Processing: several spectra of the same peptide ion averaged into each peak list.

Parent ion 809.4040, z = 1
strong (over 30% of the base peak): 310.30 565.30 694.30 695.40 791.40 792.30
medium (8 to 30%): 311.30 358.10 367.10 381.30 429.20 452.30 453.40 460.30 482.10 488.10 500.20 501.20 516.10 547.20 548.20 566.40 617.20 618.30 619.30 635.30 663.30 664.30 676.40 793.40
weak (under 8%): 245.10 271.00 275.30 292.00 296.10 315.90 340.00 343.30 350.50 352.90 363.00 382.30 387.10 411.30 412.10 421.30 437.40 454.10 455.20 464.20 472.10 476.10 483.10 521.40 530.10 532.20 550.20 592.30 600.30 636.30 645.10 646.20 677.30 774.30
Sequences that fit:
1) DELAAYK - 0.70
2) EDLAAYK - 0.25
Different peptides fit this precursor.
Identified fragments under the best match: 694.30: y6+ | 565.30: y5+ | 791.40: prec-H2O+ | 310.30: y2+ | 695.40: y6+ 13C | 500.20: b5+ | 381.30: y3+ | 452.30: y4+ | 663.30: b6+ | 429.20: b4+ | 358.10: b3+ | 635.30: a6+ | 501.20: b5+ 13C | 676.40: y6-H2O+ | 677.30: y6-H2O+ 13C

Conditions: Source organism: Escherichia coli. Acquired with CID fragmentation. The fragment scans are low resolution (about ±0.5 m/z).